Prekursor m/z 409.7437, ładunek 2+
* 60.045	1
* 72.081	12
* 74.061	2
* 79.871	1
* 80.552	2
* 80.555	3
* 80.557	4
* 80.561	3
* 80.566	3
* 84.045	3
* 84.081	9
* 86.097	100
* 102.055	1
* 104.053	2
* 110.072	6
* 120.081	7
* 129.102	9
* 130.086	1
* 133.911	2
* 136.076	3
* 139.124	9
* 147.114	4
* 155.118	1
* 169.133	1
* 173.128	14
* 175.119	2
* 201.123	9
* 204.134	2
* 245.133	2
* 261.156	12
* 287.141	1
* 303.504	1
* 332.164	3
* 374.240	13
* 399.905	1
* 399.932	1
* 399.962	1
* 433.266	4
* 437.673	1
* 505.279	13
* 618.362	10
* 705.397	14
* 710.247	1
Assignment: LSLMLGGK (confidence 99%)
Mods: none; Error: -0.4 ppm; Bond coverage: 7 of 7; Measured neutral mass: 817.473 Da; Residues the ladder does not order: none
Annotation: y1 at 147.114, y2 at 204.134, y3 at 261.156, y4 at 374.240, y5 at 505.279, y6 at 618.362, y7 at 705.397, b2 at 201.123, y1-H2O at 129.102, y1-NH3 at 130.086, a2 at 173.128, LM internal at 245.133, SLM internal at 332.164, imm S at 60.045, imm K-NH3 at 84.081, imm L/I at 86.097, imm M at 104.053

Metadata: Sample: Schistosoma mansoni. Recorded for this sample: material: esophageal fragment; time: adult, 45 days after mouse infection. Proteins were digested with trypsin.